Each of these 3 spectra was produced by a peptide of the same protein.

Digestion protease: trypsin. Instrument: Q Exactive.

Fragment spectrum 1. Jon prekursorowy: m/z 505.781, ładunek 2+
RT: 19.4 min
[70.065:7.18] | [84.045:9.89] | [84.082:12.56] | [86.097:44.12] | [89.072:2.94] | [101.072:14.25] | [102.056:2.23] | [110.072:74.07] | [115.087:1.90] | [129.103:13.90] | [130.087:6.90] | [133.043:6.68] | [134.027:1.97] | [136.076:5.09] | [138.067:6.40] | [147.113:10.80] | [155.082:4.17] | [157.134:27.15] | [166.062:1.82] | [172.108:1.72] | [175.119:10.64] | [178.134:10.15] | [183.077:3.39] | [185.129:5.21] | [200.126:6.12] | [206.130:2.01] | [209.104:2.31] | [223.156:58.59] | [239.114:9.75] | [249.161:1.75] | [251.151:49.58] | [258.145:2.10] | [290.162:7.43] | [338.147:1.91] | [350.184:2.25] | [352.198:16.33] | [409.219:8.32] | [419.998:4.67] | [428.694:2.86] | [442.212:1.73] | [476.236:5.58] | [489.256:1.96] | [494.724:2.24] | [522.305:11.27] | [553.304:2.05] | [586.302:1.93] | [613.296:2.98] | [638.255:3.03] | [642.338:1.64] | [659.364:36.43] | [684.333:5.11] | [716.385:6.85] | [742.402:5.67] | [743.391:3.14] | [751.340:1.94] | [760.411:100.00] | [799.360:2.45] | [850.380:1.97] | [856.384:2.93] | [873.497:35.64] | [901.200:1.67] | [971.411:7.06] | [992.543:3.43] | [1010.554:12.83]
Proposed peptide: HLTHIYAR (secure)
Fragment matches:
[70.065:7.18] (none) | [84.045:9.89] (none) | [84.082:12.56] (none) | [86.097:44.12] (immonium L/I) | [89.072:2.94] (none) | [101.072:14.25] (none) | [102.056:2.23] (none) | [110.072:74.07] (immonium H) | [115.087:1.90] (none) | [129.103:13.90] (none) | [130.087:6.90] (none) | [133.043:6.68] (none) | [134.027:1.97] (none) | [136.076:5.09] (immonium Y) | [138.067:6.40] (none) | [147.113:10.80] (none) | [155.082:4.17] (none) | [157.134:27.15] (none) | [166.062:1.82] (none) | [172.108:1.72] (none) | [175.119:10.64] (y1) | [178.134:10.15] (none) | [183.077:3.39] (none) | [185.129:5.21] (none) | [200.126:6.12] (none) | [206.130:2.01] (none) | [209.104:2.31] (none) | [223.156:58.59] (a2) | [239.114:9.75] (internal TH) | [249.161:1.75] (none) | [251.151:49.58] (b2) | [258.145:2.10] (none) | [290.162:7.43] (none) | [338.147:1.91] (none) | [350.184:2.25] (none) | [352.198:16.33] (b3) | [409.219:8.32] (y3) | [419.998:4.67] (none) | [428.694:2.86] (none) | [442.212:1.73] (none) | [476.236:5.58] (none) | [489.256:1.96] (b4) | [494.724:2.24] (none) | [522.305:11.27] (y4) | [553.304:2.05] (none) | [586.302:1.93] (none) | [613.296:2.98] (none) | [638.255:3.03] (none) | [642.338:1.64] (y5-NH3) | [659.364:36.43] (y5) | [684.333:5.11] (none) | [716.385:6.85] (none) | [742.402:5.67] (y6-H2O) | [743.391:3.14] (y6-NH3) | [751.340:1.94] (none) | [760.411:100.00] (y6) | [799.360:2.45] (none) | [850.380:1.97] (none) | [856.384:2.93] (none) | [873.497:35.64] (y7) | [901.200:1.67] (none) | [971.411:7.06] (none) | [992.543:3.43] (none) | [1010.554:12.83] (p)

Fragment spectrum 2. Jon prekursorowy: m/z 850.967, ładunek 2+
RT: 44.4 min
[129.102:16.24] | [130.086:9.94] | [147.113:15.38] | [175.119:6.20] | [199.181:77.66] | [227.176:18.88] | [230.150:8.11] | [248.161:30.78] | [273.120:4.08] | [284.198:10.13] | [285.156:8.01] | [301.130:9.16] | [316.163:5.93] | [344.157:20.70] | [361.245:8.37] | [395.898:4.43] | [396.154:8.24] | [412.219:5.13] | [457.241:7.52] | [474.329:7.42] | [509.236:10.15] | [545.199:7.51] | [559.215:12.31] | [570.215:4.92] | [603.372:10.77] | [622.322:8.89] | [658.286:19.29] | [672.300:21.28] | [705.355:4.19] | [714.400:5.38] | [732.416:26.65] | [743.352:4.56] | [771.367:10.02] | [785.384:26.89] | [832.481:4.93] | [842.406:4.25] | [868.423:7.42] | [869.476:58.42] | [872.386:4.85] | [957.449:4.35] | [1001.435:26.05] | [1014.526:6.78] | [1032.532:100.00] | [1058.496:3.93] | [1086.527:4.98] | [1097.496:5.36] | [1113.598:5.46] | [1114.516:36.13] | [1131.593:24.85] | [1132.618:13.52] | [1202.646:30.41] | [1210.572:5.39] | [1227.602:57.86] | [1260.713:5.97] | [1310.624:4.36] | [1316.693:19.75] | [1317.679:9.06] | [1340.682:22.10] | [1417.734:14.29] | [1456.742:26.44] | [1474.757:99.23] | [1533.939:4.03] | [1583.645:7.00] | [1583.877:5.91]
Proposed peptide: IIGTNAVYHEELLTK (secure)
Fragment matches:
[129.102:16.24] (y1-H2O) | [130.086:9.94] (y1-NH3) | [147.113:15.38] (y1) | [175.119:6.20] (none) | [199.181:77.66] (a2) | [227.176:18.88] (b2) | [230.150:8.11] (y2-H2O) | [248.161:30.78] (y2) | [273.120:4.08] (internal GTN) | [284.198:10.13] (b3) | [285.156:8.01] (internal NAV) | [301.130:9.16] (internal YH) | [316.163:5.93] (none) | [344.157:20.70] (internal GTNA) | [361.245:8.37] (y3) | [395.898:4.43] (none) | [396.154:8.24] (internal HEE) | [412.219:5.13] (none) | [457.241:7.52] (none) | [474.329:7.42] (y4) | [509.236:10.15] (internal HEEL) | [545.199:7.51] (none) | [559.215:12.31] (internal YHEE) | [570.215:4.92] (none) | [603.372:10.77] (y5) | [622.322:8.89] (none) | [658.286:19.29] (none) | [672.300:21.28] (none) | [705.355:4.19] (none) | [714.400:5.38] (y6-H2O) | [732.416:26.65] (y6) | [743.352:4.56] (none) | [771.367:10.02] (none) | [785.384:26.89] (none) | [832.481:4.93] (none) | [842.406:4.25] (none) | [868.423:7.42] (none) | [869.476:58.42] (y7) | [872.386:4.85] (none) | [957.449:4.35] (none) | [1001.435:26.05] (none) | [1014.526:6.78] (y8-H2O) | [1032.532:100.00] (y8) | [1058.496:3.93] (none) | [1086.527:4.98] (none) | [1097.496:5.36] (none) | [1113.598:5.46] (y9-H2O) | [1114.516:36.13] (none) | [1131.593:24.85] (none) | [1132.618:13.52] (none) | [1202.646:30.41] (y10) | [1210.572:5.39] (b11-NH3) | [1227.602:57.86] (b11) | [1260.713:5.97] (none) | [1310.624:4.36] (none) | [1316.693:19.75] (y11) | [1317.679:9.06] (none) | [1340.682:22.10] (b12) | [1417.734:14.29] (y12) | [1456.742:26.44] (y13-H2O) | [1474.757:99.23] (y13) | [1533.939:4.03] (none) | [1583.645:7.00] (none) | [1583.877:5.91] (none)

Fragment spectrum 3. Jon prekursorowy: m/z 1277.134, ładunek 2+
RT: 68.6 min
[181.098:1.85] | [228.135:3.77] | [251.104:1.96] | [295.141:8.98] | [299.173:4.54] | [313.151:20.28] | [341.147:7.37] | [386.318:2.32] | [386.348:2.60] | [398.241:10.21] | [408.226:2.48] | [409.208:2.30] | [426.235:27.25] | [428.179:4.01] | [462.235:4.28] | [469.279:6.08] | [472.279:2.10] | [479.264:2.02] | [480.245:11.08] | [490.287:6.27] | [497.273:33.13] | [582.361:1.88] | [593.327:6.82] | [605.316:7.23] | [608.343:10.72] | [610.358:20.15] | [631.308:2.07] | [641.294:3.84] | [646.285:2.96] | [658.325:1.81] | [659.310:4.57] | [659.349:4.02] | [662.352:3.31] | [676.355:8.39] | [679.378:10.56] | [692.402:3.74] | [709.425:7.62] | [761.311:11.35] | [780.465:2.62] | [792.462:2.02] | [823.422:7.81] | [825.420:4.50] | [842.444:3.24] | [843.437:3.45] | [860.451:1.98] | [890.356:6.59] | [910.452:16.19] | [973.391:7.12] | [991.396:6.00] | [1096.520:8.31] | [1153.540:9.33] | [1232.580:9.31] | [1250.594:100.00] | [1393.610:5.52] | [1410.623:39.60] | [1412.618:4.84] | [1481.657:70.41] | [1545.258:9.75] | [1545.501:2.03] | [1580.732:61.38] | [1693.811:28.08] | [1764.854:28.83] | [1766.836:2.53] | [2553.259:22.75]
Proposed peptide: YSIPTNLAIVAC(cam)PGGESFADETIK (secure)
Fragment matches:
[181.098:1.85] (none) | [228.135:3.77] (internal NL) | [251.104:1.96] (b2) | [295.141:8.98] (internal PTN-H2O) | [299.173:4.54] (internal NLA) | [313.151:20.28] (internal PTN) | [341.147:7.37] (internal PGGE) | [386.318:2.32] (none) | [386.348:2.60] (none) | [398.241:10.21] (none) | [408.226:2.48] (none) | [409.208:2.30] (none) | [426.235:27.25] (internal IPTN) | [428.179:4.01] (internal PGGES) | [462.235:4.28] (none) | [469.279:6.08] (none) | [472.279:2.10] (y4-H2O) | [479.264:2.02] (none) | [480.245:11.08] (none) | [490.287:6.27] (y4) | [497.273:33.13] (internal PTNLA) | [582.361:1.88] (none) | [593.327:6.82] (none) | [605.316:7.23] (y5) | [608.343:10.72] (none) | [610.358:20.15] (internal PTNLAI) | [631.308:2.07] (none) | [641.294:3.84] (none) | [646.285:2.96] (none) | [658.325:1.81] (b6-H2O) | [659.310:4.57] (b6-NH3) | [659.349:4.02] (none) | [662.352:3.31] (none) | [676.355:8.39] (y6) | [679.378:10.56] (none) | [692.402:3.74] (none) | [709.425:7.62] (none) | [761.311:11.35] (none) | [780.465:2.62] (none) | [792.462:2.02] (none) | [823.422:7.81] (y7) | [825.420:4.50] (none) | [842.444:3.24] (b8-H2O) | [843.437:3.45] (none) | [860.451:1.98] (b8) | [890.356:6.59] (none) | [910.452:16.19] (y8) | [973.391:7.12] (none) | [991.396:6.00] (none) | [1096.520:8.31] (y10) | [1153.540:9.33] (y11) | [1232.580:9.31] (y12-H2O) | [1250.594:100.00] (y12) | [1393.610:5.52] (y13-NH3) | [1410.623:39.60] (y13) | [1412.618:4.84] (none) | [1481.657:70.41] (y14) | [1545.258:9.75] (none) | [1545.501:2.03] (none) | [1580.732:61.38] (y15) | [1693.811:28.08] (y16) | [1764.854:28.83] (y17) | [1766.836:2.53] (none) | [2553.259:22.75] (p)

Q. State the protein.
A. ribose-phosphate diphosphokinase (prs, A0A0B7GTB7, Treponema phagedenis).

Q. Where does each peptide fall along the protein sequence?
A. YSIPTNLAIVACPGGESFADETIK (3-26), HLTHIYAR (27-34), IIGTNAVYHEELLTK (356-370).

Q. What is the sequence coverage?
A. A total of 47 of 426 residues (11%).